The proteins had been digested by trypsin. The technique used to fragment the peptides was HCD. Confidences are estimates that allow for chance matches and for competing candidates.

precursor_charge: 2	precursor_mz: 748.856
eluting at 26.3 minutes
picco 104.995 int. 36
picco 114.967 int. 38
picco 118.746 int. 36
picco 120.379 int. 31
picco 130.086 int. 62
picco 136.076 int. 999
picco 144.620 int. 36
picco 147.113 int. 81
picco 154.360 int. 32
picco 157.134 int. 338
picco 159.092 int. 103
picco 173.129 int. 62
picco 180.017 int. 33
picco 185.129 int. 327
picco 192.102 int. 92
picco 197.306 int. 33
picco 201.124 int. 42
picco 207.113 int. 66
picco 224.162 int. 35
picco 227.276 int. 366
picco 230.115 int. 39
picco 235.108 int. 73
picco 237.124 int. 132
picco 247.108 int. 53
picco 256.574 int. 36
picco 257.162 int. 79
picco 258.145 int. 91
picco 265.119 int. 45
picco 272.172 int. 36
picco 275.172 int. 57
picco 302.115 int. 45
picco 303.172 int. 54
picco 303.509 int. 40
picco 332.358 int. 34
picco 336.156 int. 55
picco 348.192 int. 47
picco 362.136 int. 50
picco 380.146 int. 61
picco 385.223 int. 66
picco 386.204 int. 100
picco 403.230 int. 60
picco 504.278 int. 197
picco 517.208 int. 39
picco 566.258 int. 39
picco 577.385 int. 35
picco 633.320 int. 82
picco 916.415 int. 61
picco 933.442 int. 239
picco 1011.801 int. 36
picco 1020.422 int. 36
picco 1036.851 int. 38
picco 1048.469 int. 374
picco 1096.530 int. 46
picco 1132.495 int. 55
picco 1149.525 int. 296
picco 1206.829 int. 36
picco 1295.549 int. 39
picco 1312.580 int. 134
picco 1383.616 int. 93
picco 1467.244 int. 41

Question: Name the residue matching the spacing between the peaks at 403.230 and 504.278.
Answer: Difference 101.048, in line with threonine (T) (residue mass 101.048).

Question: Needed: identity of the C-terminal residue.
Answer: Residue: lysine (K).

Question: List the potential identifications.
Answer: IAYTDWNETQQK
Chance of being right: 99%
Other candidates: none

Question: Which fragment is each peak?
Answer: 130.09 y1-NH3, 136.08 immonium Y, 147.11 y1, 157.13 a2, 159.09 immonium W, 185.13 b2, 207.11 int AY-CO, 230.12 int TQ, 235.11 int AY, 237.12 int YT-CO, 247.11 int YT-H2O, 257.16 y2-H2O, 258.15 y2-NH3, 265.12 int YT, 275.17 y2, 302.12 int DW, 336.16 int AYT, 348.19 b3, 362.14 int YTD-H2O, 380.15 int YTD, 385.22 y3-H2O, 386.20 y3-NH3, 403.23 y3, 504.28 y4, 517.21 int TDWN, 566.26 y9-H2O 2+, 633.32 y5, 916.42 y7-NH3, 933.44 y7, 1048.47 y8, 1132.50 y9-NH3, 1149.53 y9, 1295.55 y10-NH3, 1312.58 y10, 1383.62 y11

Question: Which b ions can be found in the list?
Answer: b2 and b3.

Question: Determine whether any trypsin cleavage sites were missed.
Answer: Zero missed sites.